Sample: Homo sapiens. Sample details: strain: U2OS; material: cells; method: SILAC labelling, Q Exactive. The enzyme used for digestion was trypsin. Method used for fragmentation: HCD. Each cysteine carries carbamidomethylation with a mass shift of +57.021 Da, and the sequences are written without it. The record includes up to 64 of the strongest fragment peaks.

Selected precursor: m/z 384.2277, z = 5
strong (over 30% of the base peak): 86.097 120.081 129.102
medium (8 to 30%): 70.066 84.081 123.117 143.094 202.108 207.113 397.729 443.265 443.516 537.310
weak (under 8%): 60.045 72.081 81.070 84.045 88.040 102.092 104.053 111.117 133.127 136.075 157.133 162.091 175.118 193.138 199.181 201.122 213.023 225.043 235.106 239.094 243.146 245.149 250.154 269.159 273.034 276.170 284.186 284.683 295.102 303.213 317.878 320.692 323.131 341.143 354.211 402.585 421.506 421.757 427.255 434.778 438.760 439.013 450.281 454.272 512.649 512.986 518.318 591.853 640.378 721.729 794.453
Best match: FSFKKPFKLSGLSFKR
How sure: firm, 99%
Mods: none; Chemical formula: C94H145N23O20; Explained intensity: 54%; Source protein: MARCKS-related protein (MARCKSL1, P49006); Protein positions: 92-107; Taxon: Homo sapiens
Ions assigned: 60.05 Imm-S; 70.07 Imm-P; 84.08 Imm-K-NH3; 86.10 Imm-L/I; 120.08 Imm-F; 175.12 y1; 201.12 int(LS); 207.11 a2; 235.11 b2; 269.16 y4^2+; 276.17 int(FK); 303.21 y2; 354.21 y6^2+; 397.73 y7^2+; 427.26 y11^3+; 450.28 y3; 454.27 y8^2+; 512.65 y13^3+; 512.99 y13^3+ 13C; 518.32 y9^2+; 537.31 y4; 591.85 y10^2+; 640.38 y11^2+; 794.45 y7